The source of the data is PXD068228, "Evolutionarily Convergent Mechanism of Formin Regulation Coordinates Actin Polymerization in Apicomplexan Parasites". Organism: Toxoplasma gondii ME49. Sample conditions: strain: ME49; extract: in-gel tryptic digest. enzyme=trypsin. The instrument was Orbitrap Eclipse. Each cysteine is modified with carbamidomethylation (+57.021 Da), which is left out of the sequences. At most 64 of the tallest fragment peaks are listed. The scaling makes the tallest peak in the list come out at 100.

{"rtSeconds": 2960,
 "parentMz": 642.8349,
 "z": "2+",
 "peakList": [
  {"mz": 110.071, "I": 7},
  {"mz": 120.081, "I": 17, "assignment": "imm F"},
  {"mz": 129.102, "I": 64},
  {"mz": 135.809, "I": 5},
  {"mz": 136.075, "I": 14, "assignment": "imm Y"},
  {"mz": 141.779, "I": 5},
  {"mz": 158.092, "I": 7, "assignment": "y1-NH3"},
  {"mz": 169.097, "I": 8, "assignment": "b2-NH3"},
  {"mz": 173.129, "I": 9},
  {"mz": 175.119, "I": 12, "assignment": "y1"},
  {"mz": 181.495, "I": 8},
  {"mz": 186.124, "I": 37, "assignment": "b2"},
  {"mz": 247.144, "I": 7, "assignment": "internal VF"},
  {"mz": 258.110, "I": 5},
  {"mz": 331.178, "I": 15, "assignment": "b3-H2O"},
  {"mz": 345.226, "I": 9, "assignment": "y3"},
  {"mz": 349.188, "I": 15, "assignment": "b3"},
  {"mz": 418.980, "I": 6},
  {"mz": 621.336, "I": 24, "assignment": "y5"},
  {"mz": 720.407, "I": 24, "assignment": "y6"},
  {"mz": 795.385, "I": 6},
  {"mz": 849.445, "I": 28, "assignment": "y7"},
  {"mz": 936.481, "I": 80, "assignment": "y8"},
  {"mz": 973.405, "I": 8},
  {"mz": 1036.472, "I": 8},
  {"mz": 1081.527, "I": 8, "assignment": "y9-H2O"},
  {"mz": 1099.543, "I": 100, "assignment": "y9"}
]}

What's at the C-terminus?
R, arginine.

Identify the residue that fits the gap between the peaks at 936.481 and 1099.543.
That is a gap of 163.062, so it matches tyrosine (Y) (residue mass 163.063).

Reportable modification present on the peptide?
No reportable modification.

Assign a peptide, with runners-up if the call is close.
GKYSEVFEGLR, 0.99

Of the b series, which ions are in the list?
b2 and b3.